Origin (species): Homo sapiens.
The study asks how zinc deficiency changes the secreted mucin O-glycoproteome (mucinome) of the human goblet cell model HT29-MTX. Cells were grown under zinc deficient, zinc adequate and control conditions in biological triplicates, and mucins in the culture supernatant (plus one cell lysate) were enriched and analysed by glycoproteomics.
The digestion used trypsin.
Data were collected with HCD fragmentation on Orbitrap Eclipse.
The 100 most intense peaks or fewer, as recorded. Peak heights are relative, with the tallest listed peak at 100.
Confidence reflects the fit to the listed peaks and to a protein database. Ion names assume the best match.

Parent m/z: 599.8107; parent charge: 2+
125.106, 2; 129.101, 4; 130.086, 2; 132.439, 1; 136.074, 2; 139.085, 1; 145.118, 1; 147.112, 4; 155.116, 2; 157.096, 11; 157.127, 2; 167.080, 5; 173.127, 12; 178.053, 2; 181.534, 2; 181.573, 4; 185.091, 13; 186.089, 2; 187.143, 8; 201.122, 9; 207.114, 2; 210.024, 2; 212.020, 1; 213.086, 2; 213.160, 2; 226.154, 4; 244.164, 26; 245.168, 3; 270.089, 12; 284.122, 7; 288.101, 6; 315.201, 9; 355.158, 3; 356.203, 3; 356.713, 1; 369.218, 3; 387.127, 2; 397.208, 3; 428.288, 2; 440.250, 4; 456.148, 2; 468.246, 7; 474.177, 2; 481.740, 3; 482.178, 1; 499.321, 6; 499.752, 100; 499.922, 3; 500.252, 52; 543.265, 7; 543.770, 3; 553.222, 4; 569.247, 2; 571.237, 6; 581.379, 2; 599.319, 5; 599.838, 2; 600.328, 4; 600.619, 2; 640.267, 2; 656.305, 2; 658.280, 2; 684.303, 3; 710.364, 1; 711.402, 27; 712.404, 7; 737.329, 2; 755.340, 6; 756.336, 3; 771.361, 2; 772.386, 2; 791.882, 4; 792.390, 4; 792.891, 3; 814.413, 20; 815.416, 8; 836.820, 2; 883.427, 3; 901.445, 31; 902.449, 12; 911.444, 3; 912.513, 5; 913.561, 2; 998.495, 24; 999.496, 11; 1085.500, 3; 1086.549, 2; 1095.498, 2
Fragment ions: 147.11 = y1, 244.16 = y2, 315.20 = y3, 428.29 = y4, 499.32 = y5, 711.40 = y7, 356.20 = y7++, 814.41 = y8, 901.45 = y9, 998.50 = y10, 499.75 = y10++, 543.27 = y11++, 201.12 = b2, 129.10 = y1-H2O, 130.09 = y1-NH3, 226.15 = y2-H2O, 883.43 = y9-H2O, 173.13 = a2, 157.10 = int(SP-CO), 167.08 = int(SP-H2O), 185.09 = int(SP), 213.09 = int(PD), 270.09 = int(PSC-H2O), 284.12 = int(PDA), 288.10 = int(PSC), 397.21 = int(PDAL), 468.25 = int(PDALA), 245.17 = y2 M+1, 500.25 = y10++ M+1, 543.77 = y11++ M+1, 712.40 = y7 M+1, 815.42 = y8 M+1, 902.45 = y9 M+1, 999.50 = y10 M+1
Candidates: {"LSPSCPDALAPK": 0.99}
Modifications: none
Theoretical neutral mass: 1197.6064 Da
Error: +0.4 ppm
Explained intensity: 77%
Order not fixed by the main ion series: P6-D7